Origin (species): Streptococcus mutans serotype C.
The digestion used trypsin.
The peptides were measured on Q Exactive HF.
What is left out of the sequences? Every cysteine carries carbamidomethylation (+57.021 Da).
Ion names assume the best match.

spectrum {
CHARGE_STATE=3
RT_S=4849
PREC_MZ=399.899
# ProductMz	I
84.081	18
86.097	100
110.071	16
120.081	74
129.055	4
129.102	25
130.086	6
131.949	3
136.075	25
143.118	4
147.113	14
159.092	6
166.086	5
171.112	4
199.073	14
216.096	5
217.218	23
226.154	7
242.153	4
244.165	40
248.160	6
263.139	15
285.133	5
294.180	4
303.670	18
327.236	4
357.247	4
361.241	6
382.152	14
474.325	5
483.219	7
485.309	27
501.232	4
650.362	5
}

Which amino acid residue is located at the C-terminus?
It is lysine (K).

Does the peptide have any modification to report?
Modifications to report: none.

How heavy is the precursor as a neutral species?
M = (m/z − 1.00728) × 3 = 1196.675 Da.

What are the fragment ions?
y1	147.113
y2	244.165
y3	357.247
y5	485.309
b3	216.096
b6	501.232
y1-H2O	129.102
y1-NH3	130.086
y2-H2O	226.154
b6-H2O	483.219
immonium K-NH3	84.081
immonium L/I	86.097

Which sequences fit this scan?
TGGLGDVIGALPK 99%

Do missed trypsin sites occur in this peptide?
The peptide contains none.